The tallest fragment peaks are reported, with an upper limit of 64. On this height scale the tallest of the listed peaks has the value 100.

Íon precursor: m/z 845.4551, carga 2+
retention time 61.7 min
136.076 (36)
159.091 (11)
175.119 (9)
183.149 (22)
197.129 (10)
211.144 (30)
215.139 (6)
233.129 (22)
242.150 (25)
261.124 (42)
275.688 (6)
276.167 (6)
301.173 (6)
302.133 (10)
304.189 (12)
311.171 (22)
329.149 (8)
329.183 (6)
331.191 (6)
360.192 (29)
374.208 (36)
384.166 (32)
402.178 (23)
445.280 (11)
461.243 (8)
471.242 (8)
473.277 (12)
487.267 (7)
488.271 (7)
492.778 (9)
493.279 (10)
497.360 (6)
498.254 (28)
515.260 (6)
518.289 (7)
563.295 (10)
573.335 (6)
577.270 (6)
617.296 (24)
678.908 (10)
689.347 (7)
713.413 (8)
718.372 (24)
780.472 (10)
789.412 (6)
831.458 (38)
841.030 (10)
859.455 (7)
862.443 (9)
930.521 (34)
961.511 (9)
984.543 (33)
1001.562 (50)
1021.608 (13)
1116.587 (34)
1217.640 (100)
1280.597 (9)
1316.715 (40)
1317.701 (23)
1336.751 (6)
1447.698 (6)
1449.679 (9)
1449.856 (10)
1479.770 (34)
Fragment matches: 175.119 = y1 +R, 276.167 = y2 +T, 518.289 = y4 +LE, 718.372 = y6 +AE, 831.458 = y7 +I, 930.521 = y8 +V, 1001.562 = y9 +A, 1116.587 = y10 +D, 1217.640 = y11 +T, 1316.715 = y12 +V, 1479.770 = y13 +Y, 211.144 = b2 +LP, 374.208 = b3 +Y, 473.277 = b4 +V, 689.347 = b6 +TD, 859.455 = b8 +AV, 984.543 = y9-NH3, 492.778 = y9-NH3^2+, 183.149 = a2, 445.280 = a4, 233.129 = int. PY-CO, 261.124 = int. PY, 360.192 = int. PYV, 461.243 = int. PYVT, 136.076 = imm(Y), 493.279 = y9-NH3^2+ 13C
Top hit: LPYVTDAVIAELETR
ID confidence: confident, 99%
Alternative assignments: -
Calculated monoisotopic mass: 1688.8985 Da | Bonds covered: 11 of 14 | Source protein: Penicillin-binding protein 1B (mrcA, P74216) | Location: 290-304 | Organism: Synechocystis sp. | Measured neutral mass: 1688.896 Da | Order taken from the database: L1-P2, A10-E11, L12-E13

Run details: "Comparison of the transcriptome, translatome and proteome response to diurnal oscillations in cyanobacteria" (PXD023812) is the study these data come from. Biological source: Synechocystis sp. PCC 6803 substr. GT-I. Sample conditions: strain: PCC 6803 substrain GT-I; material: cells; medium: BG-11; setting: turbidostat photobioreactor, artificial day-night light regime, 7% CO2. Proteolysis was carried out with trypsin. Fragmentation: HCD; instrument: Q Exactive HF.